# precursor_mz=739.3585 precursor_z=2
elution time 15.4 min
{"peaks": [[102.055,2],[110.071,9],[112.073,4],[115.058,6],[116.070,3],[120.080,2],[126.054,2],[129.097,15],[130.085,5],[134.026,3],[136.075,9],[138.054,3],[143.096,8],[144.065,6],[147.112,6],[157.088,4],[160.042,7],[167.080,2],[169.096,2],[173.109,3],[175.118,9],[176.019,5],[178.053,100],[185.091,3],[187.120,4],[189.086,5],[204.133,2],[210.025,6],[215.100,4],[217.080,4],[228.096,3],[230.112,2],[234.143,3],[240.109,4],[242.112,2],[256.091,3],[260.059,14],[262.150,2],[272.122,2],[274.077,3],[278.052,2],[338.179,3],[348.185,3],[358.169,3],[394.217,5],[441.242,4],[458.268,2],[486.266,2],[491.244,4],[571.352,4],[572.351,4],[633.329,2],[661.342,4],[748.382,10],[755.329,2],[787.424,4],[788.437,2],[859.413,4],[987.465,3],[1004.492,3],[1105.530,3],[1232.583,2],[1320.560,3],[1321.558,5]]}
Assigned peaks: 147.112 y1 +K; 234.143 y2 +S; 348.185 y3 +N; 491.244 y4 +E[Methyl]; 661.342 y6 +GI; 748.382 y7 +S; 1004.492 y9 +QQ; 1105.530 y10 +T; 215.100 b2 +VD; 272.122 b3 +G; 987.465 b10; 130.085 y1-NH3; 859.413 y8-NH3
Peptide: VDGTTQQSGIE[Methyl]NSK (tentative, 40%)
Measured neutral mass: 1476.702 Da

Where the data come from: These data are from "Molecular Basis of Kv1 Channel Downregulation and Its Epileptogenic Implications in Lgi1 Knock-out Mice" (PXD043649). Sample source (organism): Mus musculus. The study asks why Kv1 potassium channels are downregulated in Lgi1 knock-out mice, a model of autosomal dominant lateral temporal lobe epilepsy. Kv1.2 complexes were immunoprecipitated from brains or hippocampi of wild type and Lgi1 knock-out juvenile mice in triplicate and analysed by mass spectrometry to compare the Kv1 interactome. Sample conditions: extract: anti-Kv1.2 immunoprecipitate (CHAPS-solubilised). For digestion, trypsin was used. The spectra were recorded on Q Exactive.